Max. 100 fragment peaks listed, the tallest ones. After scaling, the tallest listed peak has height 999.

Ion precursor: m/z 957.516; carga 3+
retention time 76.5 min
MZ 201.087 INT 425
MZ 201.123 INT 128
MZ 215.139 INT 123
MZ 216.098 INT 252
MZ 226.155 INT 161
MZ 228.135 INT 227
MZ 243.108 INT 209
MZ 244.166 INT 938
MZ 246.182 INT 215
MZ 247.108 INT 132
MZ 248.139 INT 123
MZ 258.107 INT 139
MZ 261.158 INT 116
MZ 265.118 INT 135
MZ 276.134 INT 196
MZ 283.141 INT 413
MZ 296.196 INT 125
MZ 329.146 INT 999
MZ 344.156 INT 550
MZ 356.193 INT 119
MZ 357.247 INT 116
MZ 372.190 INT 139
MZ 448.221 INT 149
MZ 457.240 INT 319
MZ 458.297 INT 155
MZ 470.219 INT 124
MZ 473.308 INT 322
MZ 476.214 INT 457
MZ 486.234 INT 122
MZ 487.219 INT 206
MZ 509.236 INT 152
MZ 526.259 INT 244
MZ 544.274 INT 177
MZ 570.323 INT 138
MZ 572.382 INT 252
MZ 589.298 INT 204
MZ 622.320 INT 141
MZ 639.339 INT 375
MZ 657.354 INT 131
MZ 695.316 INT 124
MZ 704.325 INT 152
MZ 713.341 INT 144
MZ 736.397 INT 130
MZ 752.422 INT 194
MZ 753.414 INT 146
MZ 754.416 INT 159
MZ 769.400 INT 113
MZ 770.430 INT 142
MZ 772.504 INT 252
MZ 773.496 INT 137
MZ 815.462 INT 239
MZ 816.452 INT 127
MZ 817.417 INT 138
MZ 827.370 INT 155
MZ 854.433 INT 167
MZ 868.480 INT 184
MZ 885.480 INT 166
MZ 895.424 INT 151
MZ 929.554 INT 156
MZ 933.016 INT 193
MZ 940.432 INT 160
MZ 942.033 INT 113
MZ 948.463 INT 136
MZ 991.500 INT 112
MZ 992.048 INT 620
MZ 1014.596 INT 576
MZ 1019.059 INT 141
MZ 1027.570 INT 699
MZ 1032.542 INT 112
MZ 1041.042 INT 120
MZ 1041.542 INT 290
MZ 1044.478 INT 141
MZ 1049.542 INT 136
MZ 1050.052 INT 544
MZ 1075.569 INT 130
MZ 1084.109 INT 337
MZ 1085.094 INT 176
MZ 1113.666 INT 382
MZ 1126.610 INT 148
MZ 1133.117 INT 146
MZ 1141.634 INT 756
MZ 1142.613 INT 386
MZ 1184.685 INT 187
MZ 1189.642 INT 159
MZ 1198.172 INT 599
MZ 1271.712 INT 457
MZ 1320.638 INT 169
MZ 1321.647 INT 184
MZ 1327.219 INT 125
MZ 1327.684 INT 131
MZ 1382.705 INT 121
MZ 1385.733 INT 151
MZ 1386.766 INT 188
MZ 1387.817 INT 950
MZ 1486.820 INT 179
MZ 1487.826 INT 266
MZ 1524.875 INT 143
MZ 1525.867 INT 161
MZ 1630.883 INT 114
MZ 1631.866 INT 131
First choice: AEQFLDLATQQTHPFTIASTLVTLPK
Estimated confidence: 0.99
PTMs: none; Chemical formula: C131H208N32O40; Explained intensity: 40%; Backbone bonds with an ion: 12 of 25; Observed mass: 2869.526 Da; Residues whose order the peaks leave open: A1-E2, T9-T12, P14-V22, P25-K26
Fragment annotation: 201.09: b2; 226.16: y2-H2O; 244.17: y2; 329.15: b3; 357.25: y3; 448.22: a4; 458.30: y4; 476.21: b4; 589.30: b5; 704.33: b6; 817.42: b7; 868.48: y16-H2O²⁺; 933.02: y17-NH3²⁺; 992.05: y18²⁺; 1019.06: y19-NH3²⁺; 1027.57: y19²⁺; 1084.11: y20²⁺; 1133.12: y21-NH3²⁺; 1141.63: y21²⁺; 1189.64: y22-NH3²⁺; 1198.17: y22²⁺; 1271.71: y23²⁺; 1327.22: y24-NH3²⁺; 1387.82: y13; 1524.88: y14; 1525.87: y14 isotope

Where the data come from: Sample organism: Maribacter sp. MAR_2009_72. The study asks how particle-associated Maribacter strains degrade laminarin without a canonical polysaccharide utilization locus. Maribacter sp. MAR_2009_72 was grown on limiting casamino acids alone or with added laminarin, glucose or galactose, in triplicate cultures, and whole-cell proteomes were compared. Sample conditions: strain: MAR_2009_72 (DSM 29384); material: cells; medium: HaHa_100V with 0.3 g/L casamino acids; treatment: galactose; dose: 2 g/L; time: harvest at OD600 0.25. Enzymatic digestion was performed using trypsin. MS2 spectra: HCD, acquired on Q Exactive HF.